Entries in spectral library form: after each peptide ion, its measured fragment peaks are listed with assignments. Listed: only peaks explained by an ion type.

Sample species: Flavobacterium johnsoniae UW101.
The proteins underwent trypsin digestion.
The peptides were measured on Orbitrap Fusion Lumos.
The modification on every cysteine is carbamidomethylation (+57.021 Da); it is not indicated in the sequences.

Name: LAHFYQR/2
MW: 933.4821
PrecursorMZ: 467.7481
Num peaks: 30
101.071 1 Imm-Q
110.071 48 Imm-H
112.087 3 Imm-R-NH3
120.081 1 Imm-F
136.076 6 Imm-Y
157.133 10 a(2)
158.092 2 y(1)-NH3
175.119 13 y(1)
181.108 5 int. AH-CO
185.128 3 b(2)
209.103 15 int. AH
257.140 11 int. HF-CO
283.144 2 int. FY-CO
285.135 12 int. HF
286.151 3 y(2)-NH3
292.129 2 int. YQ
303.177 5 y(2)
304.177 7 b(3)-H2O
311.139 2 int. FY
322.188 16 b(3)
356.172 4 int. AHF
367.177 2 y(5)-NH3++
375.688 76 y(5)++
411.206 13 y(6)++
448.198 3 int. HFY
596.282 4 y(4)-NH3
613.309 100 y(4)
733.340 2 y(5)-NH3
750.368 26 y(5)
821.404 10 y(6)
Conf.: 0.99